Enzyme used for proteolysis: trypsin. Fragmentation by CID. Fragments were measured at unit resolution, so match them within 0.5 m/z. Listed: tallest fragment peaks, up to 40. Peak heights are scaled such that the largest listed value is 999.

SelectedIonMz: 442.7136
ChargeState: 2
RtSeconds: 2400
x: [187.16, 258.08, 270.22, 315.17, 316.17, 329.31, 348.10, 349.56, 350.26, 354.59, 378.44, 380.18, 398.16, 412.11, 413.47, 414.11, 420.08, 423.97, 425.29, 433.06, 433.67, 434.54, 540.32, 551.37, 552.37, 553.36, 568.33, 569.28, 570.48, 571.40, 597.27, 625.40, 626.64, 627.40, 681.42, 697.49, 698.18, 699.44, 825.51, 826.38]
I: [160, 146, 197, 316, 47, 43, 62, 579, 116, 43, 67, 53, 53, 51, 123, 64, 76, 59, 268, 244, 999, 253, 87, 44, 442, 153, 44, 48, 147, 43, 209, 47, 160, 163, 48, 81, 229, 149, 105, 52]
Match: GEAGPQGP[+15.9949]R (0.55); GEAGP[+15.9949]QGPR (0.15)
Localization is not certain.
Measured neutral mass: 883.413 Da
Explained peaks, taking the likeliest candidate:
433.67 → precursor-H2O 2+
349.56 → y7 2+
315.17 → b4
597.27 → b7
270.22 → y2-H2O
627.40 → y6
187.16 → b2
570.48 → y5
258.08 → b3
540.32 → b6
412.11 → b5
681.42 → y7-NH3
569.28 → a7
571.40 → y5 isotope